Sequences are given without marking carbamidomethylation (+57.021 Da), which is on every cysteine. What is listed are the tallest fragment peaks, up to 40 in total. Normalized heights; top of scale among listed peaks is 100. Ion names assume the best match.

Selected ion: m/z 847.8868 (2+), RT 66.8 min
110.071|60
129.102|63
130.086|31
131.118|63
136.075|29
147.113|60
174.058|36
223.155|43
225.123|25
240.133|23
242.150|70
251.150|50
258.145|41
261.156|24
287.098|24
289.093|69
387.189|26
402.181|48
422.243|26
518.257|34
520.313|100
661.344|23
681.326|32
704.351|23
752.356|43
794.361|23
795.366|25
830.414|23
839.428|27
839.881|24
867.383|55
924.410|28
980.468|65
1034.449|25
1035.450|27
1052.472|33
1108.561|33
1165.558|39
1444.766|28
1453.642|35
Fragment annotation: y1-H2O (129.102) | y1-NH3 (130.086) | imm Y (136.075) | y1 (147.113) | b1 (174.058) | y2-H2O (258.145) | y3-NH3 (387.189) | y4 (518.257) | y5 (681.326) | y12^2 (704.351) | y6 (752.356) | y7 (867.383) | y8 (980.468) | y9 (1108.561)
Best hit: (+42.01)-MNGNQKLDAYNQEK (90%)
Mods: acetylation on the N-terminus; Theoretical neutral mass: 1693.7730 Da; Cleavages seen: 9 of 13; Source protein: Farnesyl pyrophosphate synthase (Fdps, Q920E5); Residues: 1-14; Protein's organism: Mus musculus; Measured neutral mass: 1693.759 Da

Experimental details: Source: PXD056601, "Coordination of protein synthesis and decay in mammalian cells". Source species: Mus musculus. Protease for the digest: trypsin. The spectra come from Orbitrap Exploris 480, and fragmentation was by HCD.